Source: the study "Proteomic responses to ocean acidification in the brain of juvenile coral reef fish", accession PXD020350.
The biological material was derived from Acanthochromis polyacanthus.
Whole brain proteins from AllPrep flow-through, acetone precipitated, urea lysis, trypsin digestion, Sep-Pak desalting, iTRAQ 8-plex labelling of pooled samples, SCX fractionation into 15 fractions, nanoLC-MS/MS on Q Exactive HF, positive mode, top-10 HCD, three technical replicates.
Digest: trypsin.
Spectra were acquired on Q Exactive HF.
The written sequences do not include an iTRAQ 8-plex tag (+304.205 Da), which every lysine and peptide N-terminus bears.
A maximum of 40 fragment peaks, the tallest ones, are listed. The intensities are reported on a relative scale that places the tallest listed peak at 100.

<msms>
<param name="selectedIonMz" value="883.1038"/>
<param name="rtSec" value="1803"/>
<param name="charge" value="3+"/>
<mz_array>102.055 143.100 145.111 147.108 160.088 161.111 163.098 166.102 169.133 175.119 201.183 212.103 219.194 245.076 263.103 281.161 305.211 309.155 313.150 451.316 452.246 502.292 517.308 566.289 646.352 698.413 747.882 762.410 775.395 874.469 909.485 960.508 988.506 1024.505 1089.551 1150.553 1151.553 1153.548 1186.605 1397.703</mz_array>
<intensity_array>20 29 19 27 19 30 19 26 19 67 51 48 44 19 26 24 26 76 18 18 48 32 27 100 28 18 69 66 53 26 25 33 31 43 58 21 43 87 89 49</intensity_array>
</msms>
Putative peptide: M[+15.9949]NPVFDEPPNPTNVEETLQR (confidence 99%)
Mods: oxidation on M1
Monoisotopic mass: 2646.2902 Da
Precursor mass error: -0.3 ppm
Precursor neutral mass: 2646.290 Da
Residues whose order the peaks leave open: P3-V4, P9-N10, T17-Q19
Assigned peaks:
b2	566.29
y10	1186.61
b7	1153.55
internal PPN	309.16
y13^2	747.88
y1	175.12
b4	762.41
y9	1089.55
y6	775.40
y12	1397.70
internal NP	212.10
b1	452.25
b6	1024.51
b6-CH4SO	960.51
b2-CH4SO	502.29
y8	988.51
y5	646.35
y4	517.31
internal FD	263.10
intact tag	305.21
y7	874.47
b5	909.49
immonium E	102.06
internal DE	245.08
internal NPT	313.15
b4-CH4SO	698.41